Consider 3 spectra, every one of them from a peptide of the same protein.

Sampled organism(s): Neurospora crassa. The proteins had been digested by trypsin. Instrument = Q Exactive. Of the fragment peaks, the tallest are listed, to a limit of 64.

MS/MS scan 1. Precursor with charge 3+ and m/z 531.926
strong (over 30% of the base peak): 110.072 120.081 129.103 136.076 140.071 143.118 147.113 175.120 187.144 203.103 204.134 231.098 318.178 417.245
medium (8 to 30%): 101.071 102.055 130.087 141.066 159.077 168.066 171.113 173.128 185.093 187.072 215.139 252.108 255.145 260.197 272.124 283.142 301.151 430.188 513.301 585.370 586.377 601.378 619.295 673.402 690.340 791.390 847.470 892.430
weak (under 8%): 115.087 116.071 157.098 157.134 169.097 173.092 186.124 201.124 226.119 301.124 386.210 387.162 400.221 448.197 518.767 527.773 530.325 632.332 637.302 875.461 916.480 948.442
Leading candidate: TEFYHNNSAIVNGK (confident, 99%)
Fragment assignments: 147.11 [y1] | 204.13 [y2] | 318.18 [y3] | 417.25 [y4] | 530.33 [y5] | 916.48 [y9] | 231.10 [b2] | 129.10 [y1-H2O] | 130.09 [y1-NH3] | 186.12 [y2-H2O] | 301.15 [y3-NH3] | 400.22 [y4-NH3] | 513.30 [y5-NH3] | 518.77 [y10-NH3++] | 203.10 [a2] | 141.07 [int SA-H2O] | 159.08 [int SA] | 252.11 [int HN] | 387.16 [int NNSA] | 448.20 [int FYH] | 102.06 [immonium E] | 110.07 [immonium H] | 120.08 [immonium F] | 136.08 [immonium Y]

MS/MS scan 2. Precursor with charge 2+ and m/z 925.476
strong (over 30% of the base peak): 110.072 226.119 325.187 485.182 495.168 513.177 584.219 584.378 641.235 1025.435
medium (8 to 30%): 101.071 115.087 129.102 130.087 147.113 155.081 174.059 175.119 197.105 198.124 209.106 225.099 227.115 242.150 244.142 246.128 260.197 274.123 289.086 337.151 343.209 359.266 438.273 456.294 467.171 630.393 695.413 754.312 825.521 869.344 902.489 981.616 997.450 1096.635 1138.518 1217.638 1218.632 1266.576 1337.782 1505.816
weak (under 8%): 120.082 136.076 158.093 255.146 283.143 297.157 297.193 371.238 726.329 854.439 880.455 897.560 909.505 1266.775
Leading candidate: [Acetyl]-MDSHAGLDGVLQPQVLK (confident, 99%)
Fragment assignments: 147.11 [y1] | 260.20 [y2] | 359.27 [y3] | 584.38 [y5] | 825.52 [y7] | 981.62 [y9] | 1096.64 [y10] | 1337.78 [y13] | 174.06 [b1] | 289.09 [b2] | 513.18 [b4] | 584.22 [b5] | 641.24 [b6] | 754.31 [b7] | 869.34 [b8] | 1025.44 [b10] | 1138.52 [b11] | 1266.58 [b12] | 129.10 [y1-H2O] | 130.09 [y1-NH3] | 695.41 [y6-NH3] | 495.17 [b4-H2O] | 485.18 [a4] | 726.33 [a7] | 197.11 [int SH-CO] | 198.12 [int QP-CO] | 225.10 [int SH] | 226.12 [int QP] | 242.15 [int LQ] | 325.19 [int PQV] | 438.27 [int VLQP] | 101.07 [immonium Q] | 110.07 [immonium H]

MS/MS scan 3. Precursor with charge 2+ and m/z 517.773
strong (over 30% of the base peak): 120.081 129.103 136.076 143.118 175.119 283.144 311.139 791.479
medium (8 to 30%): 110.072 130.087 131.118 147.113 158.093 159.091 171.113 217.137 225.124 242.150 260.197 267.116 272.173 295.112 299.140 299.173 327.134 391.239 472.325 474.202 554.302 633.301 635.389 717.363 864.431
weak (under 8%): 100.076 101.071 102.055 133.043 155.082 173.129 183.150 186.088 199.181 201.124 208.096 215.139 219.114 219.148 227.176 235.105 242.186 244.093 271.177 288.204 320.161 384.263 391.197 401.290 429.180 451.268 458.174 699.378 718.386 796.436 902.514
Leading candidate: AVFYYMLK (confident, 99%)
Fragment assignments: 147.11 [y1] | 260.20 [y2] | 391.24 [y3] | 554.30 [y4] | 717.36 [y5] | 864.43 [y6] | 171.11 [b2] | 129.10 [y1-H2O] | 130.09 [y1-NH3] | 242.19 [y2-H2O] | 143.12 [a2] | 458.17 [int YYM] | 474.20 [int FYY] | 120.08 [immonium F] | 136.08 [immonium Y]

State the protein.
Benzoate 4-monooxygenase cytochrome P450 (NCU06327, V5IQ66).

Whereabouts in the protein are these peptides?
MDSHAGLDGVLQPQVLK (1-17), TEFYHNNSAIVNGK (119-132), AVFYYMLK (336-343).

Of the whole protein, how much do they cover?
A total of 39 of 529 residues (7%).